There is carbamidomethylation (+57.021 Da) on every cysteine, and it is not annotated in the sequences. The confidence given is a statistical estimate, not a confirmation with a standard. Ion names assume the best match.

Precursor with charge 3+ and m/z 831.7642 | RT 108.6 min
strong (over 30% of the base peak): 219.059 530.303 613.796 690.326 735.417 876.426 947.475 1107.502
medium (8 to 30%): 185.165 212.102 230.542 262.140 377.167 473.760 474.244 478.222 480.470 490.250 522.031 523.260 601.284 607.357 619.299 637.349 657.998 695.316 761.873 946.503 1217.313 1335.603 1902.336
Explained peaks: {"262.140": "y2", "377.167": "y3", "490.250": "y4", "619.299": "y5", "690.326": "y6", "876.426": "y8", "947.475": "y9", "474.244": "y9++", "1107.502": "y10", "1335.603": "y12", "607.357": "b6", "735.417": "b7", "946.503": "b9", "473.760": "b9++", "530.303": "b10++", "637.349": "b12++", "601.284": "y5-H2O", "185.165": "a2", "212.102": "internal-PN"}
Interpretation: IVSGHLQPNLVDLCASVAELDDK, firm
Molecular formula: C107H177N29O37S | Cleavages seen: 14 of 22 | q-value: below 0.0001 | Protein match: Nuclear pore complex protein Nup93 (Nup93, Q8BJ71) | Species: Mus musculus | Order not fixed by the main ion series: I1-L6, P8-N9, S16-V17, D22-K23

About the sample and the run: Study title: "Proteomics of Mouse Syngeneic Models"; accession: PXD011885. The sample was obtained from Mus musculus. Proteins were subjected to digestion with trypsin. The measurements used Q Exactive as the mass spectrometer and HCD for fragmentation.